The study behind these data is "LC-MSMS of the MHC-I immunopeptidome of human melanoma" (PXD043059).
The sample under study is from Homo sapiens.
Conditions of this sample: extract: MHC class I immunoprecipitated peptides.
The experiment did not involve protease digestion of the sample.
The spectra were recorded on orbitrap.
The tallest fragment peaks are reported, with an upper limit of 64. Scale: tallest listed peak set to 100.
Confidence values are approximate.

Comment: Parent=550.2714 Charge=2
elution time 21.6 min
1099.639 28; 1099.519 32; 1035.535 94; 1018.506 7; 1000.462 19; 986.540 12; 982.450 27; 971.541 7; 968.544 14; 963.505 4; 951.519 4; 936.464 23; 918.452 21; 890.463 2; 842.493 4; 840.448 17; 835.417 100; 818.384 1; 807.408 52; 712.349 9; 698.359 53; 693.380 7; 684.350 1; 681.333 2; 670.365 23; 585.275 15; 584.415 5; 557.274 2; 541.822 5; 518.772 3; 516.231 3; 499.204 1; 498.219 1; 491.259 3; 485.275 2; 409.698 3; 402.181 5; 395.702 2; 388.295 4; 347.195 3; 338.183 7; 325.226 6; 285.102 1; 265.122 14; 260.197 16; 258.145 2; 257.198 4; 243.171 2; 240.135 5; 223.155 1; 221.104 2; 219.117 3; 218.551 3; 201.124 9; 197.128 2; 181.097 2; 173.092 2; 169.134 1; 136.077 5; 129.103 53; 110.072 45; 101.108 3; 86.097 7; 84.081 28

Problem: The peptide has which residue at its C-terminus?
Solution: Valine [V].

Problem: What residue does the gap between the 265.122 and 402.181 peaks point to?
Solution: The separation is 137.059, consistent with histidine (H) at residue mass 137.059.

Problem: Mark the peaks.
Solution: 265.122 -> y2 +M(ox)V | 402.181 -> y3 +H | 585.275 -> b5 | 698.359 -> b6 +L | 835.417 -> b7 +H | 982.450 -> b8 +M(ox) | 201.124 -> y2-CH4SO | 338.183 -> y3-CH4SO | 681.333 -> b6-NH3 | 818.384 -> b7-NH3 | 409.698 -> b7-NH3^2+ | 918.452 -> b8-CH4SO | 670.365 -> a6 | 86.097 -> immonium L/I | 110.072 -> immonium H

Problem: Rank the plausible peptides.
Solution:
  RENGQLHM(ox)V (confidence 0.99)
Probably mixed in: KEEEPVKKI (2+), giving 258.145 -> b2 | 260.197 -> y2 | 388.295 -> y3 | 516.231 -> b4 | 584.415 -> y5 | 712.349 -> b6 | 840.448 -> b7 | 842.493 -> y7 | 968.544 -> b8 | 971.541 -> y8